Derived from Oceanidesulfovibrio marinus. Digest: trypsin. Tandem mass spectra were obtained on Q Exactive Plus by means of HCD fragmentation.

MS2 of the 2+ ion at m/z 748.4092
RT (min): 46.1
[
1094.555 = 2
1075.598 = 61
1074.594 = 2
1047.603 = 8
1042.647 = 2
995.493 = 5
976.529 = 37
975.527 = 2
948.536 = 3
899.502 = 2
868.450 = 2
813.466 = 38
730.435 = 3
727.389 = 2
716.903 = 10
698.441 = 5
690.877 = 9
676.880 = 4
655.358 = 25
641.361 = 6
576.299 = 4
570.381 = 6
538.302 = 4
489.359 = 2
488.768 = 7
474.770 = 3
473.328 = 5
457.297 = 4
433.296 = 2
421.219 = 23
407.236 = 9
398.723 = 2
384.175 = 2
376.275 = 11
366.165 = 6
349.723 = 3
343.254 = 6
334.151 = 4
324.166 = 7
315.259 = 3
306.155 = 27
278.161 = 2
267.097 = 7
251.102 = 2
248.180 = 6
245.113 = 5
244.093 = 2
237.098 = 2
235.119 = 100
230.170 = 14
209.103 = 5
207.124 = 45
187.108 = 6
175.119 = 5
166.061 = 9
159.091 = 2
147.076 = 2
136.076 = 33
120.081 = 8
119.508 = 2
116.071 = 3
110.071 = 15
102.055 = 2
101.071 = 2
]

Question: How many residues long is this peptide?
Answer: 11 residues.

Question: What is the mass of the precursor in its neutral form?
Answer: Computed: 1494.804 Da. Method: (m/z − 1.00728) × 2.

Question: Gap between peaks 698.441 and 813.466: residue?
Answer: Observed 115.025, residue mass 115.027, matched to aspartate (D).

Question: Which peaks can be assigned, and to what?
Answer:
- imm Q, 101.071
- imm H, 110.071
- y1, 116.071
- imm Y, 136.076
- y2, 187.108
- int. PH-CO, 207.124
- int. HA, 209.103
- intact tag, 230.170
- int. PH, 235.119
- int. QD, 244.093
- y3-H2O, 306.155
- a1, 315.259
- y3, 324.166
- b1, 343.254
- y4, 421.219
- b2, 457.297
- b3, 570.381
- b9^2, 655.358
- b10^2, 690.877
- b4, 698.441
- b5, 813.466
- a6, 948.536
- b6, 976.529
- a7, 1047.603
- b7, 1075.598

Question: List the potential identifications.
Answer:
1. [TMT6plex]-LNLQDYVPHAP: 99%

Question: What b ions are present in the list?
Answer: b1, b2, b3, b4, b5, b6, b7, b9 and b10.